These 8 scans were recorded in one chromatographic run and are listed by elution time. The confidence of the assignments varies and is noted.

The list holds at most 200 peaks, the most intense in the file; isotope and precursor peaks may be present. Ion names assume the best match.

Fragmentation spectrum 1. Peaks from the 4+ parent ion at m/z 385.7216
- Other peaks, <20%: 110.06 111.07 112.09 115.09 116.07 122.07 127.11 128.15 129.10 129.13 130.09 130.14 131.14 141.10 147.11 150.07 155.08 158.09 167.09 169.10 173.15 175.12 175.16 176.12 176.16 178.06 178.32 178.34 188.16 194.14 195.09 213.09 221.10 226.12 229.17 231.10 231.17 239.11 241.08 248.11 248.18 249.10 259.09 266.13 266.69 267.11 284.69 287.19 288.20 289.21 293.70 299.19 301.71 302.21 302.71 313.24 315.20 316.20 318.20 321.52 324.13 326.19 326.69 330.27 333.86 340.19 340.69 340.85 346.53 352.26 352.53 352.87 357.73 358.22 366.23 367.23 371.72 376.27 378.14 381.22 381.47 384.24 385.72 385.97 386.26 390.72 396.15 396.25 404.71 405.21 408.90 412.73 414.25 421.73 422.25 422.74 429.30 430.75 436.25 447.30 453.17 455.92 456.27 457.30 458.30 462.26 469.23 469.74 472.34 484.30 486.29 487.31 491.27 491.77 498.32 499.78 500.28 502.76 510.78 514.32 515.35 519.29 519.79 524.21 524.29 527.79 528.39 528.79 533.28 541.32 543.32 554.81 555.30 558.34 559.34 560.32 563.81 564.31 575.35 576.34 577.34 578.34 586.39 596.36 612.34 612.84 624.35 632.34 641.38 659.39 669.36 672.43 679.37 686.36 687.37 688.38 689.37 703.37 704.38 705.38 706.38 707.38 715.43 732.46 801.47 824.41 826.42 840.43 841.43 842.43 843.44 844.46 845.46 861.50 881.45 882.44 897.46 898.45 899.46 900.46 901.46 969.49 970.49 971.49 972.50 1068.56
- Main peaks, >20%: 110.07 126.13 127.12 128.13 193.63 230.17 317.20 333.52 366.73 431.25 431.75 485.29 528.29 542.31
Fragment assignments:
  175.12 y(1) +R
  266.69 y(2) 2+ +K[TMT6plex]
  302.21 y(3) 2+ +A
  732.46 y(4) +E
  366.73 y(4) 2+
  861.50 y(5) +E
  431.25 y(5) 2+
  499.78 y(6) 2+ +H
  333.52 y(6) 3+
  528.29 y(7) 2+ +G
  352.53 y(7) 3+
  563.81 y(8) 2+ +A
  612.34 y(9) 2+ +P
  317.20 b(1) +[TMT6plex]-S
  485.29 b(3) +PA
  542.31 b(4) +G
  679.37 b(5) +H
  340.19 b(5) 2+
  404.71 b(6) 2+ +E
  469.23 b(7) 2+ +E
  455.92 b(9) 3+ +AK[TMT6plex]
  158.09 y(1)-NH3
  515.35 y(2)-NH3
  586.39 y(3)-NH3
  293.70 y(3)-NH3 2+
  715.43 y(4)-NH3
  357.73 y(4)-H2O 2+
  358.22 y(4)-NH3 2+
  422.25 y(5)-H2O 2+
  422.74 y(5)-NH3 2+
  491.27 y(6)-NH3 2+
  519.29 y(7)-H2O 2+
  519.79 y(7)-NH3 2+
  554.81 y(8)-H2O 2+
  555.30 y(8)-NH3 2+
  396.25 b(2)-H2O
  289.21 a(1)
  457.30 a(3)
  514.32 a(4)
  381.22 parent-H2O 4+
  385.72 parent 4+
  141.10 internal PA-CO
  167.09 internal GH-CO
  169.10 internal PA
  195.09 internal GH
  226.12 internal PAG
  231.10 internal EE-CO
  239.11 internal HE-CO
  241.08 internal EE-H2O
  249.10 internal HE-H2O
  259.09 internal EE
  266.13 internal AGH
  267.11 internal HE
  324.13 internal GHE
  396.15 internal HEE
  429.30 internal AK[TMT6plex]
  453.17 internal GHEE
  110.07 Imm-H
  112.09 Imm-R-NH3
  230.17 intact tag
  126.13 reporter
  127.12 reporter
  128.13 reporter
  129.13 reporter
  130.14 reporter
  131.14 reporter
  111.07 Imm-H isotope
  176.12 y(1) isotope
  231.17 intact tag isotope
  302.71 y(3) 2+ isotope
  318.20 b(1) isotope
  333.86 y(6) 3+ isotope
  340.69 b(5) 2+ isotope
  352.87 y(7) 3+ isotope
  367.23 y(4) 2+ isotope
  381.47 parent-H2O 4+ isotope
  385.97 parent 4+ isotope
  405.21 b(6) 2+ isotope
  431.75 y(5) 2+ isotope
  458.30 a(3) isotope
  469.74 b(7) 2+ isotope
  486.29 b(3) isotope
  500.28 y(6) 2+ isotope
  528.79 y(7) 2+ isotope
  543.32 b(4) isotope
  564.31 y(8) 2+ isotope
  612.84 y(9) 2+ isotope
Candidate: [TMT6plex]-SPAGHEEAK[TMT6plex]R
Match probability: 0.99
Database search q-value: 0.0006; Peptide ends: one end was not made by the enzyme

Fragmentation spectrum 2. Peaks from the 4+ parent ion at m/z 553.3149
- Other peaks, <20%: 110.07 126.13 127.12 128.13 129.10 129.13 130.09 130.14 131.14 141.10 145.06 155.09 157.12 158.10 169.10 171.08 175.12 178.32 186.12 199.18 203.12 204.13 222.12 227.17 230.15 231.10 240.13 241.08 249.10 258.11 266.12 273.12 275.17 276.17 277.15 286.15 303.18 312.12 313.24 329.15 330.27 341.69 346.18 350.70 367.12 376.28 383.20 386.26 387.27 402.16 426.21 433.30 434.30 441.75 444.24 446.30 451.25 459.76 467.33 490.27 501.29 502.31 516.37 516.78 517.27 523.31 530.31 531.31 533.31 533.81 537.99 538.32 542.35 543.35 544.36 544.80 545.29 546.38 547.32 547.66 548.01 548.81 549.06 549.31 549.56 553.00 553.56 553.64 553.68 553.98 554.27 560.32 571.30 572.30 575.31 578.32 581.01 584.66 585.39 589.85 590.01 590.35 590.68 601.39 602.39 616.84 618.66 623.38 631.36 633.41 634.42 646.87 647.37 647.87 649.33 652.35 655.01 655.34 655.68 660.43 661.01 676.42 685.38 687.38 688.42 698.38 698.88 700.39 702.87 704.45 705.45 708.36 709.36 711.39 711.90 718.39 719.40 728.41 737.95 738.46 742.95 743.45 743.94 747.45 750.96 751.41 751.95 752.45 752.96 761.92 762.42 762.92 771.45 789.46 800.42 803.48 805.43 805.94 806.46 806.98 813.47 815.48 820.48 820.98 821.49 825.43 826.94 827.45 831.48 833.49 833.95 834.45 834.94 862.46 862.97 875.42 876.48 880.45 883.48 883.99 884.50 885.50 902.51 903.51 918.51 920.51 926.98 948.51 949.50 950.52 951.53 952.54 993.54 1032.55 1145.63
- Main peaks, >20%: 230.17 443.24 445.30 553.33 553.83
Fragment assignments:
  175.12 y(1) +R
  346.18 y(4) +GGG
  443.24 y(5) +P
  222.12 y(5) 2+
  571.30 y(6) +Q
  286.15 y(6) 2+
  708.36 y(7) +H
  533.31 y(8) 2+ +K[TMT6plex]
  589.85 y(9) 2+ +I
  646.87 y(10) 2+ +N
  711.39 y(11) 2+ +E
  761.92 y(12) 2+ +T
  805.43 y(13) 2+ +S
  833.95 y(14) 2+ +G
  883.48 y(15) 2+ +V
  445.30 b(2) +SK[TMT6plex]
  544.36 b(3) +V
  601.39 b(4) +G
  688.42 b(5) +S
  789.46 b(6) +T
  918.51 b(7) +E
  459.76 b(7) 2+
  1032.55 b(8) +N
  516.78 b(8) 2+
  1145.63 b(9) +I
  751.95 b(10) 2+ +K[TMT6plex]
  820.48 b(11) 2+ +H
  547.32 b(11) 3+
  590.01 b(12) 3+ +Q
  426.21 y(5)-NH3
  702.87 y(11)-NH3 2+
  825.43 y(14)-NH3 2+
  742.95 b(10)-H2O 2+
  516.37 a(3)
  548.81 parent-H2O 4+
  549.06 parent-NH3 4+
  145.06 internal GS
  231.10 internal TE
  266.12 internal HQ
  585.39 internal NIK[TMT6plex]
  623.38 internal K[TMT6plex]HQ
  110.07 Imm-H
  230.17 intact tag
  126.13 reporter
  127.12 reporter
  128.13 reporter
  129.13 reporter
  130.14 reporter
  131.14 reporter
  444.24 y(5) isotope
  446.30 b(2) isotope
  533.81 y(8) 2+ isotope
  549.31 parent-NH3 4+ isotope
  549.56 parent-NH3 4+ 2nd isotope
  572.30 y(6) isotope
  590.35 b(12) 3+ isotope
  590.68 b(12) 3+ 2nd isotope
  602.39 b(4) isotope
  647.37 y(10) 2+ isotope
  647.87 y(10) 2+ 2nd isotope
  709.36 y(7) isotope
  711.90 y(11) 2+ isotope
  743.45 b(10)-H2O 2+ isotope
  743.94 b(10)-H2O 2+ 2nd isotope
  752.45 b(10) 2+ isotope
  752.96 b(10) 2+ 2nd isotope
  762.42 y(12) 2+ isotope
  762.92 y(12) 2+ 2nd isotope
  805.94 y(13) 2+ isotope
  820.98 b(11) 2+ isotope
  821.49 b(11) 2+ 2nd isotope
  834.45 y(14) 2+ isotope
  883.99 y(15) 2+ isotope
Candidate: SK[TMT6plex]VGSTENIK[TMT6plex]HQPGGGR
Match probability: 0.99
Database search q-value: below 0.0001

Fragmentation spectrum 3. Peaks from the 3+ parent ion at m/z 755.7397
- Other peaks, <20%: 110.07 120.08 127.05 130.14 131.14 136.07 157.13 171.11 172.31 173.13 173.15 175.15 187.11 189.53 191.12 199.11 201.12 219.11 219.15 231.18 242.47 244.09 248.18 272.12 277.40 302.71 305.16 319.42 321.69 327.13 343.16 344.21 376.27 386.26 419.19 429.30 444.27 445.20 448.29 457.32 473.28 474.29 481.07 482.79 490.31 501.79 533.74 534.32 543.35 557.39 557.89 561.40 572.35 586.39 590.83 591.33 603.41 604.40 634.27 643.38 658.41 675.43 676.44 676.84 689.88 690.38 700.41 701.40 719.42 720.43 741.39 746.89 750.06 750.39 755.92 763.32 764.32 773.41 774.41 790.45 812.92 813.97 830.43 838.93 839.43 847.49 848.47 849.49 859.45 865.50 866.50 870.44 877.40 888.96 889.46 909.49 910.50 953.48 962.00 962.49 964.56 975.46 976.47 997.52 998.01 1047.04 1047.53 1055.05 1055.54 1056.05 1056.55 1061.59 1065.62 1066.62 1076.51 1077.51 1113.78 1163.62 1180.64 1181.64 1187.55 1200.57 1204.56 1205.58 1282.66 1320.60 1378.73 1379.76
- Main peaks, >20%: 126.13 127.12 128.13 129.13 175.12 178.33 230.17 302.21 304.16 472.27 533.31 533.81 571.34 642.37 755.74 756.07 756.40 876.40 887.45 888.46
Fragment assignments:
  175.12 y(1) +R
  603.41 y(3) +AK[TMT6plex]
  302.21 y(3) 2+
  865.50 y(5) +FD
  964.56 y(6) +V
  482.79 y(6) 2+
  1065.62 y(7) +T
  533.31 y(7) 2+
  1180.64 y(8) +N[Deamidated]
  590.83 y(8) 2+
  1378.73 y(10) +PT
  689.88 y(10) 2+
  746.89 y(11) 2+ +N
  344.21 b(1) +[TMT6plex]-N
  472.27 b(2) +Q
  571.34 b(3) +V
  642.37 b(4) +A
  773.41 b(5) +M
  887.45 b(6) +N
  1200.57 b(9) +PTN[Deamidated]
  586.39 y(3)-NH3
  701.40 y(4)-NH3
  847.49 y(5)-H2O
  848.47 y(5)-NH3
  1163.62 y(8)-NH3
  838.93 y(13)-H2O 2+
  839.43 y(13)-NH3 2+
  870.44 b(6)-NH3
  444.27 a(2)
  543.35 a(3)
  750.06 parent-NH3 3+
  755.74 parent 3+
  171.11 internal VA
  173.13 internal TV-CO
  199.11 internal PT
  201.12 internal TV
  120.08 Imm-F
  230.17 intact tag
  126.13 reporter
  127.12 reporter
  128.13 reporter
  129.13 reporter
  130.14 reporter
  131.14 reporter
  302.71 y(3) 2+ isotope
  533.81 y(7) 2+ isotope
  534.32 y(7) 2+ 2nd isotope
  591.33 y(8) 2+ isotope
  643.38 b(4) isotope
  690.38 y(10) 2+ isotope
  750.39 parent-NH3 3+ isotope
  774.41 b(5) isotope
  866.50 y(5) isotope
  888.46 b(6) isotope
  889.46 b(6) 2nd isotope
  1066.62 y(7) isotope
  1181.64 y(8) isotope
Candidate: [TMT6plex]-NQVAMNPTN[Deamidated]TVFDAK[TMT6plex]R
Match probability: 0.99
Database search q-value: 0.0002

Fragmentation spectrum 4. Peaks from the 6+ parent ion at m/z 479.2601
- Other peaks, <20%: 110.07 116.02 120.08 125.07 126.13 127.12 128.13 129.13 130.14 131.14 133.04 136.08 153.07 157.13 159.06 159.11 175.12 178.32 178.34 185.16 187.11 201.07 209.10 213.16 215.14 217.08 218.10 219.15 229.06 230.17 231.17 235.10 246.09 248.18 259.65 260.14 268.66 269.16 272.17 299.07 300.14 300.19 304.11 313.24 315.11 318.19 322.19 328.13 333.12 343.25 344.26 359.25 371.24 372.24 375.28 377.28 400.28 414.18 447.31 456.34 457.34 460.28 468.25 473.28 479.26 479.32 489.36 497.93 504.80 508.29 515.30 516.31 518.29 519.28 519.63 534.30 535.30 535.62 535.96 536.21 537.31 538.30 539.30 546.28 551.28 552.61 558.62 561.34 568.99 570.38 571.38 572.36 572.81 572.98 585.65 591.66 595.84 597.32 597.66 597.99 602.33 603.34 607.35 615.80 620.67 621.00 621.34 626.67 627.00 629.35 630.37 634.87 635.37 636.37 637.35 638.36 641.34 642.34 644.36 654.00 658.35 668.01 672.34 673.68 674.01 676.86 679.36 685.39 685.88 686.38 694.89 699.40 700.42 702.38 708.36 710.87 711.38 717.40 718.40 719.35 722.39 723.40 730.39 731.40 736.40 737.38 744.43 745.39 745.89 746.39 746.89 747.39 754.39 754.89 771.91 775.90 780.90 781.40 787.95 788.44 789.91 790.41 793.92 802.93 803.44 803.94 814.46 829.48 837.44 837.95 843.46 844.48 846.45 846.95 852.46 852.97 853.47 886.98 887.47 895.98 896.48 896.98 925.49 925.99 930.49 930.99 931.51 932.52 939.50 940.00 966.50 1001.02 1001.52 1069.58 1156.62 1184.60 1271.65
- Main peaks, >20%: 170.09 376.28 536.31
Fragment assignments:
  376.28 y(1) +K[TMT6plex]
  536.31 y(2) +C[Carbamidomethyl]
  268.66 y(2) 2+
  635.37 y(3) +V
  318.19 y(3) 2+
  246.09 b(2) +NM
  333.12 b(3) +S
  708.36 b(18) 3+
  359.25 y(1)-NH3
  518.29 y(2)-H2O
  519.28 y(2)-NH3
  260.14 y(2)-NH3 2+
  229.06 b(2)-NH3
  315.11 b(3)-H2O
  414.18 b(4)-H2O
  218.10 a(2)
  479.26 parent 6+
  300.19 internal SVI
  304.11 internal TDS
  322.19 internal IAH
  110.07 Imm-H
  133.04 Imm-C(cam)
  230.17 intact tag
  126.13 reporter
  127.12 reporter
  128.13 reporter
  129.13 reporter
  130.14 reporter
  131.14 reporter
  231.17 intact tag isotope
  269.16 y(2) 2+ isotope
  377.28 y(1) isotope
  537.31 y(2) isotope
Candidate: NMSVIAHVDHGK[TMT6plex]STLTDSLVC[Carbamidomethyl]K[TMT6plex]
Match probability: 0.90
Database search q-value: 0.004

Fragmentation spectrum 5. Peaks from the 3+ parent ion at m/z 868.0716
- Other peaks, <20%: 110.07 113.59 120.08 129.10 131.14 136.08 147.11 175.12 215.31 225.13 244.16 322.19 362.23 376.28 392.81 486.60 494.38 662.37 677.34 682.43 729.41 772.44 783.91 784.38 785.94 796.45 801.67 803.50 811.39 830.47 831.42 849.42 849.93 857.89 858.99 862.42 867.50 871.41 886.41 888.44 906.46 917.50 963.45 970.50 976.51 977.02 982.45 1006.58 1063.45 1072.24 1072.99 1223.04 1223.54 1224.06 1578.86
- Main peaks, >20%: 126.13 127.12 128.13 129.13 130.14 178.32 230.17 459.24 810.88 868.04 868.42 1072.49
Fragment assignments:
  175.12 y(1) +R
  322.19 y(2) +F
  677.34 y(6)
  888.44 y(9) +GPG
  810.88 y(17) 2+
  1072.49 y(22) 2+
  459.24 b(3) +[TMT6plex]-GGN[Deamidated]
  982.45 b(8)
  857.89 b(16) 2+
  886.41 b(17) 2+ +G
  963.45 b(19) 2+ +PG
  871.41 y(9)-NH3
  849.42 b(7)-H2O
  120.08 Imm-F
  230.17 intact tag
  126.13 reporter
  127.12 reporter
  128.13 reporter
  129.13 reporter
  130.14 reporter
  131.14 reporter
  811.39 y(17) 2+ isotope
  1072.99 y(22) 2+ isotope
Candidate: [TMT6plex]-GGN[Deamidated]FGFGDSRGGGGNFGPGPGSNFR
Match probability: 0.90
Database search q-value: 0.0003

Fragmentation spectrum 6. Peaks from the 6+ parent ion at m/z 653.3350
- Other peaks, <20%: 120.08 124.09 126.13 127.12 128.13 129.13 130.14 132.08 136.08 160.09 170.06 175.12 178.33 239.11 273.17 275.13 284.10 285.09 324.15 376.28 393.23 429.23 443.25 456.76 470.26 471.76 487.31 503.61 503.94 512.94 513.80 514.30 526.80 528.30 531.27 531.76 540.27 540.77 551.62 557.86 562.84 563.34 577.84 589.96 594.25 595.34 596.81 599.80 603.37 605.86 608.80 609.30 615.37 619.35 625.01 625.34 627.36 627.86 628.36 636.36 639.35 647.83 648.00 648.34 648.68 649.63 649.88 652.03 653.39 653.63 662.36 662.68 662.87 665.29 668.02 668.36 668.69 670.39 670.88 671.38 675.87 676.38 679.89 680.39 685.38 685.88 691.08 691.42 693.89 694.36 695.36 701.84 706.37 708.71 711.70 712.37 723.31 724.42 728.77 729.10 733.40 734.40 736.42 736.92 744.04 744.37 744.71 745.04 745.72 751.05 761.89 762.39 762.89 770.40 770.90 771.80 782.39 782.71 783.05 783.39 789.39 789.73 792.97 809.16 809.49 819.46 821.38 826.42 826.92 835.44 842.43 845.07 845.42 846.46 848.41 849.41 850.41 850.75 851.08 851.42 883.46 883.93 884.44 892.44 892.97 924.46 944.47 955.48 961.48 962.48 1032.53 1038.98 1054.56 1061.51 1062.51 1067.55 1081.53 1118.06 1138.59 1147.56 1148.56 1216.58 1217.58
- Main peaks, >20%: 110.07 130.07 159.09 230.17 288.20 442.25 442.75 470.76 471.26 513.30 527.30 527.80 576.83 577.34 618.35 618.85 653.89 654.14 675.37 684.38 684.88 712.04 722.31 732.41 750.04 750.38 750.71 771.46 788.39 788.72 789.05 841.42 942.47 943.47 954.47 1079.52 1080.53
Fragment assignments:
  175.12 y(1) +R
  288.20 y(2) +L
  694.36 y(5) +YNE
  841.42 y(6) +F
  942.47 y(7) +T
  1079.52 y(8) +H
  540.27 y(8) 2+
  1061.51 y(23) 3+
  393.23 b(1) +[TMT6plex]-Y
  603.37 b(3) +PI
  732.41 b(4) +E
  924.46 y(7)-H2O
  1062.51 y(8)-NH3
  618.35 internal MEK[TMT6plex]
  110.07 Imm-H
  120.08 Imm-F
  136.08 Imm-Y
  159.09 Imm-W
  230.17 intact tag
  126.13 reporter
  127.12 reporter
  128.13 reporter
  129.13 reporter
  130.14 reporter
  160.09 Imm-W isotope
  540.77 y(8) 2+ isotope
  619.35 internal MEK[TMT6plex] isotope
  695.36 y(5) isotope
  842.43 y(6) isotope
  943.47 y(7) isotope
  944.47 y(7) 2nd isotope
  1080.53 y(8) isotope
  1081.53 y(8) 2nd isotope
Candidate: [TMT6plex]-YPIEHGVVTNWDDMEK[TMT6plex]IWYHTFYNELR selected as M+1
Match probability: 0.80
Also possible: something else (0.20)

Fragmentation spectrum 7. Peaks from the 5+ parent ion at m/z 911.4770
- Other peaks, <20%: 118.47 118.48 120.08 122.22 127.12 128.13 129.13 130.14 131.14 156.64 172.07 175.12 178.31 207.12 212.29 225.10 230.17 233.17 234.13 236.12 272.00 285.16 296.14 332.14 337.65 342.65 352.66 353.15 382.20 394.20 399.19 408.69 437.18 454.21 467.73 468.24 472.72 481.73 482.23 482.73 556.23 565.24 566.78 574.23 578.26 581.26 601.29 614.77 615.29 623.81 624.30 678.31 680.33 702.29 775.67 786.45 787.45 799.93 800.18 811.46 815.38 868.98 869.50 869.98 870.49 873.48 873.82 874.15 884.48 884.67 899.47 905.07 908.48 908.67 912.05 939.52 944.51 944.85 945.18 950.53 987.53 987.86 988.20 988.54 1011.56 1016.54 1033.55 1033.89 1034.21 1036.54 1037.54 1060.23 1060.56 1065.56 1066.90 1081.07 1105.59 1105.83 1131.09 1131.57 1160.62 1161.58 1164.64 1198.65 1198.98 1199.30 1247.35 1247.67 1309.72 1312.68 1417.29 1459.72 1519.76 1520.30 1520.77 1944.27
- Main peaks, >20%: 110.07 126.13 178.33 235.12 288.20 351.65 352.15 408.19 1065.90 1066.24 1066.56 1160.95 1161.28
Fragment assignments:
  175.12 y(1) +R
  288.20 y(2) +L
  786.45 y(7)
  1036.54 y(9) +SY
  944.51 y(20) 3+
  987.53 y(21) 3+ +E
  1065.56 y(23) 3+ +PH
  235.12 b(2) +HP
  437.18 b(4) +DS
  574.23 b(5) +H
  702.29 b(6) +Q
  351.65 b(6) 2+
  815.38 b(7) +L
  408.19 b(7) 2+
  481.73 b(8) 2+ +F
  566.78 b(10) 2+ +IG
  623.81 b(11) 2+ +N
  680.33 b(12) 2+ +L
  332.14 b(3)-H2O
  556.23 b(5)-H2O
  342.65 b(6)-H2O 2+
  399.19 b(7)-H2O 2+
  472.72 b(8)-H2O 2+
  615.29 b(11)-NH3 2+
  207.12 a(2)
  285.16 internal IGN
  353.15 internal SHQ
  565.24 internal PDSHQ
  578.26 internal PHEVD
  110.07 Imm-H
  120.08 Imm-F
  230.17 intact tag
  126.13 reporter
  127.12 reporter
  128.13 reporter
  129.13 reporter
  130.14 reporter
  131.14 reporter
  236.12 b(2) isotope
  352.15 b(6) 2+ isotope
  408.69 b(7) 2+ isotope
  482.23 b(8) 2+ isotope
  482.73 b(8) 2+ 2nd isotope
  787.45 y(7) isotope
  944.85 y(20) 3+ isotope
  945.18 y(20) 3+ 2nd isotope
  987.86 y(21) 3+ isotope
  988.20 y(21) 3+ 2nd isotope
  988.54 y(21) 3+ 3rd isotope
  1037.54 y(9) isotope
Candidate: HPDSHQLFIGNLPHEVDK[TMT6plex]SELK[TMT6plex]DFFQSYGNVVELR
Match probability: 0.90
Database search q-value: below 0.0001

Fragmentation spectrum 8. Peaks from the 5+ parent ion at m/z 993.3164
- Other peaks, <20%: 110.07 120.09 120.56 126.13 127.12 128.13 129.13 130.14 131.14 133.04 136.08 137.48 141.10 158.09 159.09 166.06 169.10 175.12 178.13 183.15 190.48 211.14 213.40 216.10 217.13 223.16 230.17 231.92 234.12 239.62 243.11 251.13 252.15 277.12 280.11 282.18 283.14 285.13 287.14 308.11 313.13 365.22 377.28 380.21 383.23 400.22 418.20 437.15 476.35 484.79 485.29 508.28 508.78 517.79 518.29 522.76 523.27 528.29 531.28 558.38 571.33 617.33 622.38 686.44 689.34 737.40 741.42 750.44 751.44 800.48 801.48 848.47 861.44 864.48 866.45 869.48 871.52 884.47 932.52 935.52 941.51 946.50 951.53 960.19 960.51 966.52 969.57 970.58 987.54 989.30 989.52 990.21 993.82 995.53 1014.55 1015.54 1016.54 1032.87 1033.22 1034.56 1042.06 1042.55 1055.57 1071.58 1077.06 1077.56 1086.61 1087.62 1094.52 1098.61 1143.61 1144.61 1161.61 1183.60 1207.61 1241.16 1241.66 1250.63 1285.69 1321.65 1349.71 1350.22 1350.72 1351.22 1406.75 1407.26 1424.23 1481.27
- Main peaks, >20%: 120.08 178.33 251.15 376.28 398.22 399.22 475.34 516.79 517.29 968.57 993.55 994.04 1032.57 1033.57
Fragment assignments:
  376.28 y(1) +K[TMT6plex]
  475.34 y(2) +V
  622.38 y(3) +M[Oxidation]
  750.44 y(4) +Q
  864.48 y(5) +N
  935.52 y(6) +A
  1032.57 y(7) +P
  516.79 y(7) 2+
  1161.61 y(8) +E
  251.15 b(2) +IH
  398.22 b(3) +F
  1014.55 b(9)
  558.38 y(3)-CH4SO
  686.44 y(4)-CH4SO
  800.48 y(5)-CH4SO
  871.52 y(6)-CH4SO
  968.57 y(7)-CH4SO
  1015.54 y(7)-NH3
  484.79 y(7)-CH4SO 2+
  508.28 y(7)-NH3 2+
  1143.61 y(8)-H2O
  380.21 b(3)-H2O
  223.16 a(2)
  141.10 internal AP-CO
  169.10 internal AP
  183.15 internal PL-CO
  211.14 internal PL
  216.10 internal TN
  243.11 internal NQ
  277.12 internal FE
  280.11 internal C[Carbamidomethyl]F-CO
  282.18 internal PLA
  283.14 internal PAN
  285.13 internal HF
  287.14 internal TNA
  308.11 internal C[Carbamidomethyl]F
  383.23 internal PLAT
  437.15 internal C[Carbamidomethyl]FE
  617.33 internal PLATYA
  110.07 Imm-H
  120.08 Imm-F
  133.04 Imm-C(cam)
  136.08 Imm-Y
  230.17 intact tag
  126.13 reporter
  127.12 reporter
  128.13 reporter
  129.13 reporter
  130.14 reporter
  131.14 reporter
  252.15 b(2) isotope
  377.28 y(1) isotope
  399.22 b(3) isotope
  400.22 b(3) 2nd isotope
  476.35 y(2) isotope
  485.29 y(7)-CH4SO 2+ isotope
  508.78 y(7)-NH3 2+ isotope
  517.29 y(7) 2+ isotope
  517.79 y(7) 2+ 2nd isotope
  518.29 y(7) 2+ 3rd isotope
  751.44 y(4) isotope
  801.48 y(5)-CH4SO isotope
  969.57 y(7)-CH4SO isotope
  970.58 y(7)-CH4SO 2nd isotope
  1016.54 y(7)-NH3 isotope
  1033.57 y(7) isotope
  1034.56 y(7) 2nd isotope
  1144.61 y(8)-H2O isotope
Candidate: IHFPLATYAPVISAEK[TMT6plex]AYHEQLSVAEITNAC[Carbamidomethyl]FEPANQM[Oxidation]VK[TMT6plex]
Match probability: 0.90
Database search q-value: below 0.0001

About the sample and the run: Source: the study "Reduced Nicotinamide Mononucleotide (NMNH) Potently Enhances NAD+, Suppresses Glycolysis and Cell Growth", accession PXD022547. Sample species: Homo sapiens. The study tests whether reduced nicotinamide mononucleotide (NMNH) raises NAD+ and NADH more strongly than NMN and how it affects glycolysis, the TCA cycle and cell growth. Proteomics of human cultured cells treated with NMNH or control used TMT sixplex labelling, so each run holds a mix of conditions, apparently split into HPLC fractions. Sample conditions: material: cultured cells. The proteins were cleaved with trypsin. Spectra from Orbitrap Fusion Lumos, fragmentation method HCD.